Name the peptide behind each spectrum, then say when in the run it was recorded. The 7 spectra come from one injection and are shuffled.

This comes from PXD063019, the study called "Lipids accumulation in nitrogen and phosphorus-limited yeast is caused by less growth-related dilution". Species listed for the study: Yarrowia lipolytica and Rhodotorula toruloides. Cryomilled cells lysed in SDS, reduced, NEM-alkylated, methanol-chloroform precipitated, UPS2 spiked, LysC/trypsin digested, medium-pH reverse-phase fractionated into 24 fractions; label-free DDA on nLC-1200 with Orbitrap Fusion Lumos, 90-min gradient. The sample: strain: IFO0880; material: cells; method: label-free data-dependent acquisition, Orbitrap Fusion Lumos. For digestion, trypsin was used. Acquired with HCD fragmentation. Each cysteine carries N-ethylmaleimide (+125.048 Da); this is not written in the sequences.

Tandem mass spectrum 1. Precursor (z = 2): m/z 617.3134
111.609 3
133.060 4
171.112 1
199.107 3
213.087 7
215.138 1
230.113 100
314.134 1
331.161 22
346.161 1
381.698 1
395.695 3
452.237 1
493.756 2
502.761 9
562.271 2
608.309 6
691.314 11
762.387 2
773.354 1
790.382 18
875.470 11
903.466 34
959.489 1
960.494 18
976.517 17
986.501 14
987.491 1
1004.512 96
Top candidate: RNYQEVITPN
Estimated probability: 0.99
Assigned peaks: 230.11 y2, 1004.51 b8, 903.47 b7, 331.16 y3, 790.38 b6, 976.52 a8, 986.50 b8-H2O, 875.47 a7, 691.31 b5, 502.76 b8^2+, 213.09 y2-NH3, 608.31 precursor-H2O^2+, 133.06 y1, 395.70 b6^2+, 199.11 int(TP), 762.39 a6, 493.76 b8-H2O^2+, 562.27 b4, 346.16 b5^2+, 987.49 b8-NH3, 171.11 int(TP-CO), 314.13 y3-NH3, 452.24 b7^2+, 215.14 int(IT), 773.35 b6-NH3
Eluted at 35.8 min

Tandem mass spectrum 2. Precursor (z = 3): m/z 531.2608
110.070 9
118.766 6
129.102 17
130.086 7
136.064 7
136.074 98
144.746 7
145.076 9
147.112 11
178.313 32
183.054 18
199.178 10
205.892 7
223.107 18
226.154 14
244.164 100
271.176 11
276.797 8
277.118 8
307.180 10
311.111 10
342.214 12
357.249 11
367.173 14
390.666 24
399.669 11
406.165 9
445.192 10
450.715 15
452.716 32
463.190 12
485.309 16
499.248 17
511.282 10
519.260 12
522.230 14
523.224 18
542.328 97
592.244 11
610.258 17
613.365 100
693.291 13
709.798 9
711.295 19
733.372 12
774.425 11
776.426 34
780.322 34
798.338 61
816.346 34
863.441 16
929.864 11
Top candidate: ASHASSSTSYAGGAIPK
Estimated probability: 0.99
Assigned peaks: 613.37 y7, 244.16 y2, 136.07 imm. Y, 542.33 y6, 798.34 b9-H2O, 776.43 y8, 816.35 b9, 523.22 b6-H2O, 610.26 b7-H2O, 129.10 y1-H2O, 485.31 y5, 367.17 b4, 226.15 y2-H2O, 147.11 y1, 357.25 y3, 399.67 b9-H2O^2+, 110.07 imm. H, 130.09 y1-NH3
Eluted at 26.1 min

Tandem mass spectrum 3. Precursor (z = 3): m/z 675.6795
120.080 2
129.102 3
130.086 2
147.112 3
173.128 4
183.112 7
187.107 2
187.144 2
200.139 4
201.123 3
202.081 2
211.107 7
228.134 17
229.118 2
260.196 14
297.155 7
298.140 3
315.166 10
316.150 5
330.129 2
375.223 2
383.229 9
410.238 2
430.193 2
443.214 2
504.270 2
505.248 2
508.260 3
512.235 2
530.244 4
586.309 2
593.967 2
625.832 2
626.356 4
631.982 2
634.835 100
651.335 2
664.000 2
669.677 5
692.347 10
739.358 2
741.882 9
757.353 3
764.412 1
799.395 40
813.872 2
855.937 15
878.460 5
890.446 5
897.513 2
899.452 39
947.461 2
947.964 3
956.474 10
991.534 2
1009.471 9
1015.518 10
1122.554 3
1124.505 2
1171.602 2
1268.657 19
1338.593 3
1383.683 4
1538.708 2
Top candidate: LNSLDVDPGVHNLFEDLK
Estimated probability: 0.99
Assigned peaks: 634.84 y11^2+, 799.40 y14^2+, 899.45 y16^2+, 1268.66 y11, 228.13 b2, 855.94 y15^2+, 260.20 y2, 1015.52 y8, 692.35 y12^2+, 956.47 y17^2+, 315.17 b3, 741.88 y13^2+, 211.11 b2-NH3, 183.11 int(SL-H2O), 297.16 b3-H2O, 669.68 precursor-H2O^3+, 316.15 int(SLD), 890.45 y16-H2O^2+, 878.46 y7, 1383.68 y12, 173.13 int(SL-CO), 200.14 a2, 147.11 y1, 508.26 y8^2+, 947.96 y17-NH3^2+, 201.12 int(SL), 298.14 b3-NH3, 129.10 y1-H2O, 651.34 y5, 947.46 y17-H2O^2+, 120.08 imm. F, 202.08 int(NS), 625.83 y11-H2O^2+, 330.13 int(DVD), 1171.60 y10, 410.24 b4-H2O, 505.25 int(PGVHN), 375.22 y3, 130.09 y1-NH3, 586.31 y10^2+, 739.36 b7-H2O, 504.27 y4, 229.12 int(LD), 443.21 int(LDVD), 430.19 int(NSLD), 764.41 y6
Eluted at 80.4 min

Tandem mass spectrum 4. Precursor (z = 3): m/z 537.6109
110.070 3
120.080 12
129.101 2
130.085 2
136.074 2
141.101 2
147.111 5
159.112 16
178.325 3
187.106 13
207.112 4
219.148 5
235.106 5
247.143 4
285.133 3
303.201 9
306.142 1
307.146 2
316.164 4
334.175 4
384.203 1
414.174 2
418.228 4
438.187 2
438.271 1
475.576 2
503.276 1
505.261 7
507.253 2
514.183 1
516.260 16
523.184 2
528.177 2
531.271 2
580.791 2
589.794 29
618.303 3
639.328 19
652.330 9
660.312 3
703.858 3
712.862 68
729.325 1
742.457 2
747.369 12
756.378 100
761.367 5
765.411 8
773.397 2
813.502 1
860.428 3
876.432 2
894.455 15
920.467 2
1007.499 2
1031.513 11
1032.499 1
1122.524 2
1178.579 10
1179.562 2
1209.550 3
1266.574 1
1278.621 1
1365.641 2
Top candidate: VSFVFHELFSN(deam)GVK
Estimated probability: 0.99
Assigned peaks: 756.38 y13^2+, 712.86 y12^2+, 589.79 y10^2+, 639.33 y11^2+, 516.26 y9^2+, 159.11 a2, 894.46 y8, 187.11 b2, 120.08 imm. F, 747.37 y13-H2O^2+, 1031.51 y9, 1178.58 y10, 303.20 y3, 652.33 y6, 765.41 y7, 505.26 y5, 147.11 y1, 235.11 int(SF), 219.15 int(FV-CO), 334.18 b3, 418.23 y4, 316.16 b3-H2O, 207.11 int(SF-CO), 247.14 int(FV), 110.07 imm. H, 285.13 int(FH), 703.86 y12-H2O^2+, 414.17 int(FHE), 1365.64 b12, 129.10 y1-H2O, 580.79 y10-H2O^2+, 531.27 int(FVFH), 507.25 y9-H2O^2+, 130.09 y1-NH3, 475.58 y12^3+, 384.20 int(VFH)
Eluted at 79.1 min

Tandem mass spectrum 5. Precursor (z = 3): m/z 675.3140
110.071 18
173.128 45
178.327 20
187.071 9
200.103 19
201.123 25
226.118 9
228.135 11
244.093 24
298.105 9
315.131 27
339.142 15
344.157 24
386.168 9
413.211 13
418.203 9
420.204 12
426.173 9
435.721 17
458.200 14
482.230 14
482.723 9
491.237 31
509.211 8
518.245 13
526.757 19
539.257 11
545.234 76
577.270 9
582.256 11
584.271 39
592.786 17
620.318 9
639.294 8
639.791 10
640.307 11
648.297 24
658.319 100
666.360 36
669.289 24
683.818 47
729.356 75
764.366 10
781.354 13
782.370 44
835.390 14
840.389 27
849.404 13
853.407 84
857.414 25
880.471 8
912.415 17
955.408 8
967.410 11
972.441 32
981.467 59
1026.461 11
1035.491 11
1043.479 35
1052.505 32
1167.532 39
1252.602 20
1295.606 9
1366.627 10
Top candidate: SLSEHDLAQADQALSNHST
Estimated probability: 0.99
Assigned peaks: 658.32 y6, 853.41 b8, 545.23 y5, 729.36 y7, 981.47 b9, 683.82 b13^2+, 173.13 a2, 782.37 b7, 1167.53 b11, 584.27 b11^2+, 1043.48 y10, 972.44 y9, 1052.51 b10, 491.24 b9^2+, 315.13 int(QAD), 840.39 y8-NH3, 201.12 b2, 857.41 y8, 648.30 b12^2+, 669.29 b6, 244.09 int(DQ), 344.16 y3, 526.76 b10^2+, 200.10 int(AQ), 110.07 imm. H, 912.42 y17^2+, 339.14 int(SNH), 835.39 b8-H2O, 482.23 b9-H2O^2+, 458.20 y4, 518.25 b10-NH3^2+, 420.20 y8-H2O^2+, 640.31 y6-H2O, 1026.46 y10-NH3, 1366.63 b13, 764.37 b7-H2O, 639.79 b12-NH3^2+, 426.17 int(SNHS), 418.20 b8-H2O^2+, 386.17 int(AQAD), 187.07 int(AD), 577.27 y11-H2O^2+, 482.72 b9-NH3^2+, 639.29 b12-H2O^2+, 955.41 y9-NH3
Eluted at 48.9 min

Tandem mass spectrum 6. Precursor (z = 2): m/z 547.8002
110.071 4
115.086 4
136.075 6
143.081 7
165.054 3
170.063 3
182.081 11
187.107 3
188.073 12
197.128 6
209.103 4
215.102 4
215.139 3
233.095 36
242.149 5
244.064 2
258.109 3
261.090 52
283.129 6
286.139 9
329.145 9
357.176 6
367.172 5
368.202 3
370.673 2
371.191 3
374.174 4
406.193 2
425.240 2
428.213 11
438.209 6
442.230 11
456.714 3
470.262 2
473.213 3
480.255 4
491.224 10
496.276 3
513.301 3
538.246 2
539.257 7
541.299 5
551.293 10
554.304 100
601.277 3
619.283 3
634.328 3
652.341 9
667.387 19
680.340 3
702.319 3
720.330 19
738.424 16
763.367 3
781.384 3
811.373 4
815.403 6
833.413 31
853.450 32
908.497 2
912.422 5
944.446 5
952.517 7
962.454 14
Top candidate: AAVDALPNRPA
Estimated probability: 0.99
Assigned peaks: 554.30 y5, 853.45 y8, 667.39 y6, 738.42 y7, 428.21 b5, 286.14 int(AVD), 143.08 b2, 952.52 y9, 357.18 b4, 541.30 b6, 242.15 b3, 115.09 a2, 187.11 y2, 513.30 a6, 368.20 int(PNR), 908.50 b9
Eluted at 37.2 min

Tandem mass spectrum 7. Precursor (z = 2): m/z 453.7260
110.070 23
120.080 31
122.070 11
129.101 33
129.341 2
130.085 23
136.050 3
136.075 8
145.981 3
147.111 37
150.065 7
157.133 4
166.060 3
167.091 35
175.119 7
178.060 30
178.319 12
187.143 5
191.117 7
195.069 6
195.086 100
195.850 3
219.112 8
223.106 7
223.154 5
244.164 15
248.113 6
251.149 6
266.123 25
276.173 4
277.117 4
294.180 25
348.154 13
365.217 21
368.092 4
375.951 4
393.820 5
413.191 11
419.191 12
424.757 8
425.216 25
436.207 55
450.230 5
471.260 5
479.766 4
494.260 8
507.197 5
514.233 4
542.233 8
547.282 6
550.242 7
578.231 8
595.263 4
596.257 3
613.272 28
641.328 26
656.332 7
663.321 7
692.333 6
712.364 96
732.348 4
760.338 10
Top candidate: GHAFEAFK
Estimated probability: 0.99
Assigned peaks: 195.09 b2, 712.36 y6, 147.11 y1, 167.09 a2, 129.10 y1-H2O, 120.08 imm. F, 613.27 b6, 641.33 y5, 266.12 b3, 425.22 y7^2+, 294.18 y2, 110.07 imm. H, 130.09 y1-NH3, 365.22 y3, 348.15 int(AFE), 419.19 int(AFEA), 413.19 b4, 760.34 b7, 219.11 int(AF), 542.23 b5, 494.26 y4, 191.12 int(AF-CO), 248.11 b3-H2O, 277.12 int(FE), 732.35 a7, 595.26 b6-H2O
Eluted at 36.9 min